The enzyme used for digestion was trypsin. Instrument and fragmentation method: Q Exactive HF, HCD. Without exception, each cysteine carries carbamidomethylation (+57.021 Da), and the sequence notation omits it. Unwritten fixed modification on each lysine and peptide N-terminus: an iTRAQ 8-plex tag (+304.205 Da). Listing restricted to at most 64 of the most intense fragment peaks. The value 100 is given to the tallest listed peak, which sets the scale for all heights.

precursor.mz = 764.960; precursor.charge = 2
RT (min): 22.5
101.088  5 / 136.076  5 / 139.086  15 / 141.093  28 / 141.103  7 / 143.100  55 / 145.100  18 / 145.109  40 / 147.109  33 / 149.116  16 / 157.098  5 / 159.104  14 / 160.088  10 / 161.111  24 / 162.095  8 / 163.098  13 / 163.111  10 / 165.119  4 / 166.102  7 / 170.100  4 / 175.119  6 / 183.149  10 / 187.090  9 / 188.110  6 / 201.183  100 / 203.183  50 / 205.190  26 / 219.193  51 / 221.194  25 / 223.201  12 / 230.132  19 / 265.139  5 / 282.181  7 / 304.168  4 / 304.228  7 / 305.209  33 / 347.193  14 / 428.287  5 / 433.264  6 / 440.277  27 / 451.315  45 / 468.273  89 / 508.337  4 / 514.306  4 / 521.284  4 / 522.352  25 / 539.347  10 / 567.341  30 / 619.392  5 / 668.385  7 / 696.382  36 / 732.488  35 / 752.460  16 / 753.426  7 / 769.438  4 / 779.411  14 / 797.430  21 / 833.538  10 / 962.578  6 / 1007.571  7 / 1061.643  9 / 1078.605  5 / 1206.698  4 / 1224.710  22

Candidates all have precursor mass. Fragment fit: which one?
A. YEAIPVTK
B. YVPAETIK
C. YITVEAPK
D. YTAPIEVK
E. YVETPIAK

E, sequence YVETPIAK. b and y ion matches: 4 for A, 7 for B, 4 for C, 4 for D and 12 for E.

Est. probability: 0.99
Annotation:
451.315	y1
522.352	y2
732.488	y4
833.538	y5
962.578	y6
1061.643	y7
468.273	b1
567.341	b2
696.382	b3
797.430	b4
1007.571	b6
1078.605	b7
440.277	a1
539.347	a2
668.385	a3
769.438	a4
282.181	internal PIA
136.076	immonium Y
305.209	tag ion